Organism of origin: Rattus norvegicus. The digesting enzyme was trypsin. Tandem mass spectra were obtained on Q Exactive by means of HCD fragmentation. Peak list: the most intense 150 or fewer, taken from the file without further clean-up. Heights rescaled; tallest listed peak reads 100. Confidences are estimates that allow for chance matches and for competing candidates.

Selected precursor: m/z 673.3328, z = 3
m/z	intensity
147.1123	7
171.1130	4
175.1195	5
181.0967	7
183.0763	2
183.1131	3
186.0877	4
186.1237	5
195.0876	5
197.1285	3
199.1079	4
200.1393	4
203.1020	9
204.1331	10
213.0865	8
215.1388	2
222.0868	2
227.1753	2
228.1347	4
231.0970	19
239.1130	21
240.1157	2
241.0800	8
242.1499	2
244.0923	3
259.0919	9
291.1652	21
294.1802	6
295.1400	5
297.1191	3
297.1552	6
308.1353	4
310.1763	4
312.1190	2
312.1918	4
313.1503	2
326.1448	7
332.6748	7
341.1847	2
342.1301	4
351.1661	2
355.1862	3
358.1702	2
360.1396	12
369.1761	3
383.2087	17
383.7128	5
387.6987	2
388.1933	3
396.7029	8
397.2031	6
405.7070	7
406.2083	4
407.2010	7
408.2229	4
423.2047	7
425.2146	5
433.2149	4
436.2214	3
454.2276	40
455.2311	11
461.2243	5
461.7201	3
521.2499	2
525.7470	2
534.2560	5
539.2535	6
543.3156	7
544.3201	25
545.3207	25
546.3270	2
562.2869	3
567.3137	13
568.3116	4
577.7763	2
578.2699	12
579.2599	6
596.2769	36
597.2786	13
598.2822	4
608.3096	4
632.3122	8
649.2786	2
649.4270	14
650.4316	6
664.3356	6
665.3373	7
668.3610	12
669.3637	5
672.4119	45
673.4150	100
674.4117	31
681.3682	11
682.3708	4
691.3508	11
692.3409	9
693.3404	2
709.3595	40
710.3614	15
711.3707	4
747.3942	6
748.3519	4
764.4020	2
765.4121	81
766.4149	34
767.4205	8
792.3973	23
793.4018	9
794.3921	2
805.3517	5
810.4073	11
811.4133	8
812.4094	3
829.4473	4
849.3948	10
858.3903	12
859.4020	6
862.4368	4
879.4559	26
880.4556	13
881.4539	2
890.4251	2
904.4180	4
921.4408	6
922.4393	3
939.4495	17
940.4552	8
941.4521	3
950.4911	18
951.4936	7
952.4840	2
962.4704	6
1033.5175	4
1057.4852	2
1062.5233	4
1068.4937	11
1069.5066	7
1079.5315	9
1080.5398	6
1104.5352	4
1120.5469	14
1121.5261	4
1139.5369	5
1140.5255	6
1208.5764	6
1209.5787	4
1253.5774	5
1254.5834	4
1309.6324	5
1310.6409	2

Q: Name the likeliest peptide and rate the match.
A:
* THSVNGITEEANPTIYSGK (99%)

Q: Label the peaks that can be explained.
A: y(1) +K at 147.1123; y(2) +G at 204.1331; y(3) +S at 291.1652; y(4) +Y at 454.2276; y(5) +I at 567.3137; y(6) +T at 668.3610; y(7) +P at 765.4121; y(7)^2 at 383.2087; y(8) +N at 879.4559; y(9) +A at 950.4911; y(10) +E at 1079.5315; y(11) +E at 1208.5764; y(12) +T at 1309.6324; b(2) +TH at 239.1130; b(3) +S at 326.1448; b(4) +V at 425.2146; b(5) +N at 539.2535; b(6) +G at 596.2769; b(7) +I at 709.3595; b(7)^2 at 355.1862; b(8) +T at 810.4073; b(8)^2 at 405.7070; b(9) +E at 939.4495; b(10) +E at 1068.4937; b(11) +A at 1139.5369; b(12) +N at 1253.5774; y(2)-18 at 186.1237; y(4)-18 at 436.2214; y(7)-18 at 747.3942; b(3)-18 at 308.1353; b(4)-18 at 407.2010; b(5)-18 at 521.2499; b(6)-18 at 578.2699; b(7)-18 at 691.3508; b(7)-17 at 692.3409; b(8)-18 at 792.3973; b(8)-18^2 at 396.7029; b(9)-18 at 921.4408; b(9)-18^2 at 461.2243; b(9)-17^2 at 461.7201; b(10)-18^2 at 525.7470; b(11)-18 at 1121.5261; a(7) at 681.3682; internal GI at 171.1130; internal PT-18 at 181.0967; internal AN at 186.0877; internal IT-18 at 197.1285; internal PT at 199.1079; internal TE-28 at 203.1020; internal TE-18 at 213.0865; internal IT at 215.1388; internal TE at 231.0970; internal EE-18 at 241.0800; internal EE at 259.0919; internal PTI-18 at 294.1802; internal NPT-18 at 295.1400; internal PTI at 312.1918; internal NPT at 313.1503; internal TEE-18 at 342.1301; internal SVNG at 358.1702; internal TEE at 360.1396; internal PTIYS at 562.2869; b(2) iso1 at 240.1157; y(7)^2 iso1 at 383.7128; b(8)-18^2 iso1 at 397.2031; b(8)^2 iso1 at 406.2083; y(4) iso1 at 455.2311; y(5) iso1 at 568.3116; b(6) iso1 at 597.2786; b(6) iso2 at 598.2822; y(6) iso1 at 669.3637; a(7) iso1 at 682.3708; b(7)-17 iso1 at 693.3404; b(7) iso1 at 710.3614; b(7) iso2 at 711.3707; y(7) iso1 at 766.4149; y(7) iso2 at 767.4205; b(8)-18 iso1 at 793.4018; b(8) iso1 at 811.4133; b(8) iso2 at 812.4094; y(8) iso1 at 880.4556; y(8) iso2 at 881.4539; b(9)-18 iso1 at 922.4393; b(9) iso1 at 940.4552; b(9) iso2 at 941.4521; y(9) iso1 at 951.4936; y(10) iso1 at 1080.5398; y(11) iso1 at 1209.5787; b(12) iso1 at 1254.5834; y(12) iso1 at 1310.6409

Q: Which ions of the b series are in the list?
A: b2, b3, b4, b5, b6, b7, b8, b9, b10, b11 and b12.

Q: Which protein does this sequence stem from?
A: Cold shock domain-containing protein E1 (Csde1, P18395), residues 582 to 600 (not unique: other genes encoding it, 1).

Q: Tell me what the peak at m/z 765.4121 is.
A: m/z 765.4121 = y(7); the last 7 residues (PTIYSGK), charge 1+.